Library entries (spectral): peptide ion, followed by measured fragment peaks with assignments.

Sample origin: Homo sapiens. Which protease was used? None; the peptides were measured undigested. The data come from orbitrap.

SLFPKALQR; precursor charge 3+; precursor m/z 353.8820
84.045	0.016 [Imm-Q-NH3]
84.082	0.067 [Imm-K-NH3]
86.097	0.240 [Imm-L/I]
87.056	0.057
120.081	0.348 [Imm-F]
128.107	0.033
130.086	0.018
143.118	0.023
147.113	0.021
173.129	0.732 [a_2]
175.119	0.080 [y_1]
184.074	0.039
187.108	0.067
201.124	0.110 [b_2]
217.134	0.057 [internal FP-CO]
218.025	0.028
223.166	0.010
226.156	0.083 [internal PK]
233.166	0.040
245.130	0.044 [internal FP]
257.197	0.238
286.150	0.011 [y_2-NH3]
299.689	0.040 [y_5-NH3++]
303.180	0.043 [y_2]
315.148	0.017
325.153	0.026
328.029	0.018
329.823	0.034
330.852	0.054
333.824	0.046
339.828	0.132
348.215	0.016 [y_6-NH3++]
402.171	0.017
416.262	0.082 [y_3]
419.202	0.030
423.748	0.013
424.184	0.026
428.287	0.021
487.298	0.444 [y_4]
615.392	0.515 [y_5]
707.295	0.084
712.447	1.000 [y_6]
859.516	0.345 [y_7]
Reliability: 0.99

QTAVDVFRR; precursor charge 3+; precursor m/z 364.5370
83.061	0.049
84.045	0.141 [Imm-Q-NH3]
86.097	0.036
87.056	0.022
88.040	0.018 [Imm-D]
101.072	0.062 [a_1]
112.087	0.064 [Imm-R-NH3]
114.092	0.028
120.081	0.181 [Imm-F]
129.066	0.023
129.103	0.028
140.071	0.157
143.118	0.114 [internal AV-CO]
145.098	0.043 [internal TA-CO]
155.082	0.013 [internal TA-H2O]
159.113	0.222
165.102	0.045
167.082	0.028
168.065	0.017
171.114	0.042 [internal AV]
173.092	0.023 [internal TA]
175.119	0.179 [y_1]
183.113	0.025
185.093	0.101
187.108	0.072 [internal VD-CO]
195.077	0.019
212.103	0.056 [b_2-H2O]
213.087	0.032 [b_2-NH3]
215.103	0.020 [internal VD]
238.119	0.035
239.648	0.031 [y_3++]
243.156	0.019
259.109	0.023
276.135	0.120
280.670	0.013 [y_4-NH3++]
283.141	0.027 [b_3-H2O]
286.140	0.020 [internal AVD]
314.194	0.021 [y_2-NH3]
338.184	0.021 [y_5-NH3++]
367.206	0.098
382.210	0.039 [b_4-H2O]
421.254	0.021
450.240	0.014 [b_8-H2O++]
459.244	0.014 [b_8++]
461.263	0.100 [y_3-NH3]
473.267	0.033 [y_8-H2O++]
478.286	0.033 [y_3]
497.237	0.141 [b_5-H2O]
529.311	0.180
536.283	0.015
560.331	0.045 [y_4-NH3]
577.357	1.000 [y_4]
628.378	0.099
675.356	0.118 [y_5-NH3]
692.380	0.498 [y_5]
706.390	0.024
791.452	0.582 [y_6]
862.491	0.985 [y_7]
903.498	0.027
963.538	0.252 [y_8]
1029.555	0.022
1055.577	0.142
1073.589	0.826
1074.573	0.097
Reliability: 0.99

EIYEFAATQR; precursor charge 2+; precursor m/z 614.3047
86.095	0.168 [Imm-L/I]
89.060	0.039
102.056	0.055 [a_1]
103.039	0.065
112.087	0.012 [Imm-R-NH3]
120.081	0.070 [Imm-F]
126.056	0.014
129.066	0.041
129.102	0.025
133.086	0.070
136.076	0.776 [Imm-Y]
147.065	0.015
157.134	0.016
158.094	0.013 [y_1-NH3]
175.120	0.116 [y_1]
187.108	0.075
197.128	0.117
199.180	0.035
215.139	0.759 [a_2]
218.337	0.013
225.124	0.068 [b_2-H2O]
227.174	0.012
243.134	0.229 [b_2]
249.160	0.016 [internal IY-CO]
265.118	0.160 [internal YE-CO]
276.087	0.026
277.120	0.011 [internal EF]
277.156	0.017 [internal IY]
286.150	0.019 [y_2-NH3]
293.114	0.355 [internal YE]
303.178	0.035 [y_2]
319.116	0.017
330.145	0.012
360.192	0.024
387.200	0.022 [y_3-NH3]
388.187	0.132 [b_3-H2O]
391.196	0.022 [internal FAAT]
404.226	0.127 [y_3]
406.197	0.034 [b_3]
425.704	0.015
440.182	0.036 [internal YEF]
457.247	0.014
458.238	0.017 [y_4-NH3]
475.264	0.325 [y_4]
517.231	0.079 [b_4-H2O]
529.275	0.012 [y_5-NH3]
535.244	0.029 [b_4]
546.300	0.552 [y_5]
561.303	0.015
596.277	0.014
597.252	0.059
648.328	0.025
664.291	0.027
675.345	0.022
693.368	1.000 [y_6]
711.309	0.013
717.113	0.012
735.356	0.070
804.400	0.082 [y_7-H2O]
822.408	0.551 [y_7]
878.393	0.013
967.474	0.014
985.472	0.952 [y_8]
1418.628	0.059
Reliability: 0.99

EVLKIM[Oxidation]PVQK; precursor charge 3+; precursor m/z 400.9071
84.081	0.341 [Imm-K-NH3]
86.097	0.518 [Imm-L/I]
88.040	0.050
101.072	0.049 [Imm-Q]
102.056	0.054 [a_1]
110.072	0.052
120.081	0.260
127.086	0.061
129.103	1.000 [y_1-H2O]
130.087	0.118 [y_1-NH3]
136.076	0.024
138.092	0.031 [y_2++]
142.087	0.058
147.113	0.175 [y_1]
169.097	0.036
169.134	0.098
175.119	0.054
180.102	0.063
183.113	0.758
187.108	0.546
197.128	0.054
197.165	0.031
201.124	0.179 [a_2]
211.108	0.059 [b_2-H2O]
215.103	0.037
217.002	0.066
240.134	0.052
242.187	0.122
257.161	0.098 [y_2-H2O]
258.145	0.152 [y_2-NH3]
261.127	0.062
275.171	0.109 [y_2]
277.668	0.032
325.186	0.095 [internal PVQ]
376.207	0.030
389.222	0.032 [internal KIM[Oxidation]]
419.222	0.073
419.725	0.110
421.744	0.065 [y_7-NH3++]
452.286	0.049 [b_4-H2O]
457.247	0.026 [internal IM[Oxidation]PV]
471.293	0.590 [y_4]
484.247	0.032
492.756	0.065
495.805	0.044
547.357	0.054
554.328	0.054 [y_5-CH4SO]
565.372	0.340 [b_5-H2O]
585.343	0.035
614.410	0.326
618.328	0.117 [y_5]
667.415	0.131 [y_6-CH4SO]
712.402	0.052 [b_6-H2O]
731.412	0.323 [y_6]
750.401	0.109
795.514	0.090 [y_7-CH4SO]
800.475	0.517
837.428	0.039
839.407	0.025
859.511	0.555 [y_7]
908.592	0.123 [y_8-CH4SO]
972.592	0.432 [y_8]
985.508	0.329
1118.694	0.531
Reliability: 0.99

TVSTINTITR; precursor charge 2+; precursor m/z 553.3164
84.045	0.010
86.097	0.042 [Imm-L/I]
101.072	0.046
102.056	0.012
120.081	0.019
128.107	0.018
136.076	0.030
161.093	0.011 [internal ST-CO]
171.077	0.011 [internal ST-H2O]
173.129	0.689 [a_2]
175.120	0.036 [y_1]
183.113	0.016 [b_2-H2O]
189.087	0.018 [internal ST]
201.124	0.252 [b_2]
215.139	0.023 [internal TI]
229.118	0.019
257.197	0.032
270.146	0.016 [b_3-H2O]
276.168	0.017 [y_2]
279.098	0.017
288.156	0.017 [b_3]
300.696	0.042
353.182	0.011
371.193	0.023 [b_4-H2O]
389.251	0.011 [y_3]
473.271	0.013 [y_4-NH3]
490.298	0.035 [y_4]
544.795	0.029
587.319	0.012 [y_5-NH3]
600.382	0.120
604.342	0.175 [y_5]
715.410	0.030
717.426	0.116 [y_6]
779.484	0.019
818.474	0.118 [y_7]
869.490	0.051
878.477	0.050
887.501	0.039 [y_8-H2O]
888.492	0.027
905.506	1.000 [y_8]
1040.621	0.061
1104.620	0.050
Reliability: 0.99